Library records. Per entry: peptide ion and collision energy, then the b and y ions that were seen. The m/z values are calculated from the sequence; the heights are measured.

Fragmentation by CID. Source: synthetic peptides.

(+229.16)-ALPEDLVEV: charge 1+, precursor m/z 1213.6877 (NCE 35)
(755.4137 100) = b5
(967.5662 74) = b7
(1096.6088 68) = b8
(868.4977 46) = b6
(414.2914 21) = b2
(640.3867 10) = b4
(800.4036 10) = y7
(913.4877 7) = y8

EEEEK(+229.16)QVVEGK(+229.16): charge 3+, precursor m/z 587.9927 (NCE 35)
(551.2849 100) = b7^2+
(661.4082 90) = y4
(562.3398 73) = y3
(433.2972 48) = y2
(600.8191 43) = b8^2+
(665.3404 40) = b9^2+
(501.7507 22) = b6^2+
(376.2757 10) = y1
(760.4766 10) = y5
(693.8511 5) = b10^2+
(259.0925 4) = b2
(331.2077 4) = y4^2+
(623.4002 4) = y7^2+
(874.4355 4) = b5
(437.7214 3) = b5^2+
(752.4427 3) = y9^2+
(388.1351 2) = b3
(444.7712 2) = y6^2+
(517.1777 2) = b4
(687.9215 2) = y8^2+
(888.5352 2) = y6
(1002.4941 2) = b6
(1101.5625 2) = b7
(380.7419 1) = y5^2+